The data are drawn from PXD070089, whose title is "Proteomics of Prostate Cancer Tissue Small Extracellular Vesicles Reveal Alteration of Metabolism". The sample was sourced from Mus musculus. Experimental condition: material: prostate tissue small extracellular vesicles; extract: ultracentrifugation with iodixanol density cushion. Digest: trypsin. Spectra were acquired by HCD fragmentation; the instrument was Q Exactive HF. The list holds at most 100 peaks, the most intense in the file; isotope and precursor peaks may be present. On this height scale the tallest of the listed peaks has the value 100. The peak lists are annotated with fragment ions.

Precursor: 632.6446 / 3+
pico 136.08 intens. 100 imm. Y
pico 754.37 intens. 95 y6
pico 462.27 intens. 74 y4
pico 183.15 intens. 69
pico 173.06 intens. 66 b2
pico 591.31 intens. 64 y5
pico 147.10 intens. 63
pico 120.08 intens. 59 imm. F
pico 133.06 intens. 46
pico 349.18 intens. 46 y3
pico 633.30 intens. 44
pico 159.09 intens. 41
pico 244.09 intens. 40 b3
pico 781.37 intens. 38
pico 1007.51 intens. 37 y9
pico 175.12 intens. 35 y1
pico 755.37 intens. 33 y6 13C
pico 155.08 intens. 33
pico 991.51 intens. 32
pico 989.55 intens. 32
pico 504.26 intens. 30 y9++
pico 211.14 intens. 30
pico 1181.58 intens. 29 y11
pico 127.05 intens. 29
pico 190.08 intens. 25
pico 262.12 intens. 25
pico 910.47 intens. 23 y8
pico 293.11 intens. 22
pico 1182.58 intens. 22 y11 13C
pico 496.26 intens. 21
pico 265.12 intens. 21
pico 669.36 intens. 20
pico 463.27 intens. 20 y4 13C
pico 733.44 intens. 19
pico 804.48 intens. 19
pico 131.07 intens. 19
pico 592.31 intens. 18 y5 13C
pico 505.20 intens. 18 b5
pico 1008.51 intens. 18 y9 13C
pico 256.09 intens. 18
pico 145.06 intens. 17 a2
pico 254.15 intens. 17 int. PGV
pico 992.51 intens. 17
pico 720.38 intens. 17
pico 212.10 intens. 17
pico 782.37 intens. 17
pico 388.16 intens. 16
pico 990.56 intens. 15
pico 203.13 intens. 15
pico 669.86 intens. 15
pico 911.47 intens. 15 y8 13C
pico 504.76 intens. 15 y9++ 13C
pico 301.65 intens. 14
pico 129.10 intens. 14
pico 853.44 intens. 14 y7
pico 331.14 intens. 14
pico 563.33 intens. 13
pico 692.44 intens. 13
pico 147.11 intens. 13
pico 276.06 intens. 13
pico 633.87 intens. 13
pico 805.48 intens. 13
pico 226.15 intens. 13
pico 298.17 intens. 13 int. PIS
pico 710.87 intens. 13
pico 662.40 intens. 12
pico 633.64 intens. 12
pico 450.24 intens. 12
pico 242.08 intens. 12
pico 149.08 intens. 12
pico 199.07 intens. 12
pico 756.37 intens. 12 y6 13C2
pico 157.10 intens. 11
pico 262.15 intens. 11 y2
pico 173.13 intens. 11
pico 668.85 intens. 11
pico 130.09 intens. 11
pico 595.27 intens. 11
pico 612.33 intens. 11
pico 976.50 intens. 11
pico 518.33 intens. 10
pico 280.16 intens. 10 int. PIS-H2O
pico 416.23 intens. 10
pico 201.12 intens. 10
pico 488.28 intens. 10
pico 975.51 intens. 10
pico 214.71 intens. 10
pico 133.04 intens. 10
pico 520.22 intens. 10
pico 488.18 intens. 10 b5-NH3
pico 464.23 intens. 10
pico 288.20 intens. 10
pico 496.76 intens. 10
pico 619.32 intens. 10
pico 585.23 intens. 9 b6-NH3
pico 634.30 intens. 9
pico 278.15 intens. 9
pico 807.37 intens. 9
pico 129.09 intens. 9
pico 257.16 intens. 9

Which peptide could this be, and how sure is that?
{"DGAFNPISSPGVYELSSR": 0.99}

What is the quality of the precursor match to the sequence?
Compared with the calculated m/z (632.6426), the error amounts to +3.1 ppm.

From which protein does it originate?
Mucin-2 (Fcgbpl1, E9PVG8), residues 2423 to 2440.

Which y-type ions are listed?
y1, y2, y3, y4, y5, y6, y7, y8, y9 and y11.

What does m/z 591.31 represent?
Ion: y5. m/z: 591.31. Corresponds to the last 5 residues (ELSSR), charge 1+.